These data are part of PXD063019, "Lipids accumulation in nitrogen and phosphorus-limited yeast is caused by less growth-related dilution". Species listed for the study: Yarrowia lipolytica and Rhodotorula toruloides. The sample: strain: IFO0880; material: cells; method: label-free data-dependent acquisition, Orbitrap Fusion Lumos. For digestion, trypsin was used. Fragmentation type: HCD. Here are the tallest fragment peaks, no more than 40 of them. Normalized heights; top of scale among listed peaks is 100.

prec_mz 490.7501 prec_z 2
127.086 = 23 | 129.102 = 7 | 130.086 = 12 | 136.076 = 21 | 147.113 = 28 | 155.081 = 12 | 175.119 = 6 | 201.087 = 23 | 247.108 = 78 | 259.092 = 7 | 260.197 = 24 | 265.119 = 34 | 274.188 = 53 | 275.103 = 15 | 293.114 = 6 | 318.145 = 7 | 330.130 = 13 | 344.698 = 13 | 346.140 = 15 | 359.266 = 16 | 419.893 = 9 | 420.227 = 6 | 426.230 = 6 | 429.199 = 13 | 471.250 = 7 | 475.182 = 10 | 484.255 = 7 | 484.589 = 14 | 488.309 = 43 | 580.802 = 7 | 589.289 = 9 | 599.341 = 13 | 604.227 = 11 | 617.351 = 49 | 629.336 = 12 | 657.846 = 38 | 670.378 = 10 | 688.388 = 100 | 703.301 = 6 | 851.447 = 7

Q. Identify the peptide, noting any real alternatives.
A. EYAEEVIK [0.99]

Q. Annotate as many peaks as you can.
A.
  147.113 y(1)
  260.197 y(2)
  359.266 y(3)
  488.309 y(4)
  617.351 y(5)
  688.388 y(6)
  344.698 y(6)^2+
  851.447 y(7)
  426.230 y(7)^2+
  293.114 b(2)
  129.102 y(1)-H2O
  130.086 y(1)-NH3
  599.341 y(5)-H2O
  670.378 y(6)-H2O
  275.103 b(2)-H2O
  346.140 b(3)-H2O
  475.182 b(4)-H2O
  604.227 b(5)-H2O
  703.301 b(6)-H2O
  265.119 a(2)
  201.087 int AE
  259.092 int EE
  330.130 int AEE
  429.199 int AEEV
  136.076 immonium Y

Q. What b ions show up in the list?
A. b2.

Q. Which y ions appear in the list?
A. y1, y2, y3, y4, y5, y6 and y7.

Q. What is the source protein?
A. RHTO0S06e02828g1_1 (RHTO0S_06e02828g, A0A061B3H8, Rhodotorula toruloides), residues 555 to 562 (shared; other genes: 2).